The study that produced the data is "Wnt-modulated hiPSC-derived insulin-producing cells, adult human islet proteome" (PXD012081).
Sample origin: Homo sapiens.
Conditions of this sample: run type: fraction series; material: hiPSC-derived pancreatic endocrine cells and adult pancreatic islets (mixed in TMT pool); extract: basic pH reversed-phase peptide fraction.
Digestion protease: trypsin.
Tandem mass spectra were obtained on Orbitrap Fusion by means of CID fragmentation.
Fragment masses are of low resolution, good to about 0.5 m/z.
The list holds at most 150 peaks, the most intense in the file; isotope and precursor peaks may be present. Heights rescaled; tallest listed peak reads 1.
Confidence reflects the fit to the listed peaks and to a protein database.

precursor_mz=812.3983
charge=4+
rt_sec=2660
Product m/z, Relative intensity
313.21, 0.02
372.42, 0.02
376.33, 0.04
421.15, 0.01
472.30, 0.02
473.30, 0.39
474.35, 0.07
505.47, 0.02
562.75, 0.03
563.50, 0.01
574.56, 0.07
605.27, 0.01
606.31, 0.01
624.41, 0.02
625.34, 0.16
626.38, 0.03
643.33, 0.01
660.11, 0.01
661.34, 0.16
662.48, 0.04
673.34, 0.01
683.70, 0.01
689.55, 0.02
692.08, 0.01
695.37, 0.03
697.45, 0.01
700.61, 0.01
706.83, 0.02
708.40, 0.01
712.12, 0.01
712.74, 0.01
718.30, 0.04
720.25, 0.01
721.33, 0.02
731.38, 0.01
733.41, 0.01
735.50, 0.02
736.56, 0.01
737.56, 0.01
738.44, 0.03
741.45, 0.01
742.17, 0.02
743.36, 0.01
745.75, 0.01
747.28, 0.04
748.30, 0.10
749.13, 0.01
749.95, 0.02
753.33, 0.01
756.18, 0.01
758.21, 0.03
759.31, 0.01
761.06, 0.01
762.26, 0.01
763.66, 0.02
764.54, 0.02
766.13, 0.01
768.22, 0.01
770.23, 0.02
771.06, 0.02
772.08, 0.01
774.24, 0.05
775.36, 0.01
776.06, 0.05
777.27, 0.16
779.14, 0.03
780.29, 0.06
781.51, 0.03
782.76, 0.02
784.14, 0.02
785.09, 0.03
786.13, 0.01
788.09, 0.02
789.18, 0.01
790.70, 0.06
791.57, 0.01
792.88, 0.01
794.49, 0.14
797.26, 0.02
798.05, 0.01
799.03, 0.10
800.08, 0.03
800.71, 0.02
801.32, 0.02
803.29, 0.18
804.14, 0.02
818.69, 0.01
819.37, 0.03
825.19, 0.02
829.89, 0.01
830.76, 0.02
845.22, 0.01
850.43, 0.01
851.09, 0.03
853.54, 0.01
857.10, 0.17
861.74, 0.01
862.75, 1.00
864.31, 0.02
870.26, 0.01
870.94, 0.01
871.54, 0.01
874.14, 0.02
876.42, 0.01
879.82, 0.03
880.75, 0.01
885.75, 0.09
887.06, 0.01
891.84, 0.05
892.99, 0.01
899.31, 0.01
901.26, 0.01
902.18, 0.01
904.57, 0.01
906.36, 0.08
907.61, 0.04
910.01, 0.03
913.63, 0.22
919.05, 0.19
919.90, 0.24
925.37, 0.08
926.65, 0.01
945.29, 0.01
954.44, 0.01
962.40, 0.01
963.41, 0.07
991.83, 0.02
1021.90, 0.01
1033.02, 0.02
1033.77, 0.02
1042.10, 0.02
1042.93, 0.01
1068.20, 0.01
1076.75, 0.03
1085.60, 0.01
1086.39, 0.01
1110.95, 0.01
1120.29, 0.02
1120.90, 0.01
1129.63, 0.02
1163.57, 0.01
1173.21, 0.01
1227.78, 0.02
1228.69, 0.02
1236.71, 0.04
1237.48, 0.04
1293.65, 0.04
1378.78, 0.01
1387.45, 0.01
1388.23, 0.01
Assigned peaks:
376.33: y1+ +K[+229.1629]
473.30: y2+ +P
661.34: y4+ +ST
718.30: y12++
562.75: b6++
906.36: b13++
963.41: b14++ +N
1293.65: b21++
764.54: b11-H3PO4++
862.75: b12-NH3++ or b21+++
474.35: y2+ M+1
662.48: y4+ M+1
Plausible peptides: {"[+229.1629]-SK[+229.1629]S[+79.9663]PADSGNDQDANGTSSSQLSTPK[+229.1629]": "more likely than not, 75%", "[+229.1629]-S[+79.9663]K[+229.1629]SPADSGNDQDANGTSSSQLSTPK[+229.1629]": "less likely, 10%", "[+229.1629]-SK[+229.1629]SPADS[+79.9663]GNDQDANGTSSSQLSTPK[+229.1629]": "less likely, 5%"}
Protein: Neuronal migration protein doublecortin (DCX, O43602); Residues: 304-328